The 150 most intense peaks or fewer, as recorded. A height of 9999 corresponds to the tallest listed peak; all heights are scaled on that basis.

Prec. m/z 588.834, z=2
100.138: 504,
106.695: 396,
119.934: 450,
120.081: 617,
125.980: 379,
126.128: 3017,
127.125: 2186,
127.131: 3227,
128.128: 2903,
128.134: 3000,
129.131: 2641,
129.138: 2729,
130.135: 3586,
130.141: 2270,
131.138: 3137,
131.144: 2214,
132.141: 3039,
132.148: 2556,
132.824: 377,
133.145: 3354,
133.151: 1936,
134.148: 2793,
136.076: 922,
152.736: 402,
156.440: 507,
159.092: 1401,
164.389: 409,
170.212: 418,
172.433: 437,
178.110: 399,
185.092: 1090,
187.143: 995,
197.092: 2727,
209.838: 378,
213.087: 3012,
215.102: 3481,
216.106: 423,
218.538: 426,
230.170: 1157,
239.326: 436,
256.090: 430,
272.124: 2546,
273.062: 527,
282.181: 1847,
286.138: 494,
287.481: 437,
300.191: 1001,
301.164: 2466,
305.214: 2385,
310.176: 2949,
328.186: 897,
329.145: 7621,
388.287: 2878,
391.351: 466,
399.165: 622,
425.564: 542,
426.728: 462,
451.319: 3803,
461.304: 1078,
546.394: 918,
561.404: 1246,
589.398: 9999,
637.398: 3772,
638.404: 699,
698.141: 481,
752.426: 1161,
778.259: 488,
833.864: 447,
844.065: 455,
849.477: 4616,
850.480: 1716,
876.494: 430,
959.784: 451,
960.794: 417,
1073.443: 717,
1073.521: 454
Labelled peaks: 126.128: reporter ion, 127.125: reporter ion, 127.131: reporter ion, 128.128: reporter ion, 128.134: reporter ion, 129.131: reporter ion, 129.138: reporter ion, 130.135: reporter ion, 130.141: reporter ion, 131.138: reporter ion, 131.144: reporter ion, 132.141: reporter ion, 132.148: reporter ion, 133.145: reporter ion, 133.151: reporter ion, 134.148: reporter ion, 159.092: imm(W), 197.092: b2-H2O+, 215.102: b2+, 216.106: b2+ isotope, 300.191: a3+, 305.214: cleaved tag, 310.176: b3-H2O+, 328.186: b3+, 399.165: int. PDW, 451.319: y1+, 637.398: y2+, 638.404: y2+ isotope, 752.426: y3+, 849.477: y4+, 850.480: y4+ isotope
Best candidate: [+42.0106]-ATIPDWK[+304.2071]
Estimated confidence: 0.99
Could also be: none in contention
Mods: acetylation on the N-terminus and a TMTpro tag on K7; Formula: C49[13C]7H86N10[15N]2O15; Monoisotopic mass: 1175.6511 Da; Source protein: Phostensin (PPP1R18, Q6NYC8); Position in protein: 2-8; Observed mass: 1175.653 Da; Stretches of unproven order: A1-T2

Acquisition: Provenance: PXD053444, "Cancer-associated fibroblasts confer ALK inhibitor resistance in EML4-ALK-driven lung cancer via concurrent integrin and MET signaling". The sample was obtained from Homo sapiens. Conditions of this sample: run type: fraction series; extract: whole proteome (no phospho-enrichment); tmt channels: vehicle (DMSO) or ALK inhibitor (AL1), monoculture or coculture with fibroblasts, 4 replicates each; fraction: 11. The protein sample was treated with trypsin for digestion. Instrument: Q Exactive (fragmentation by HCD).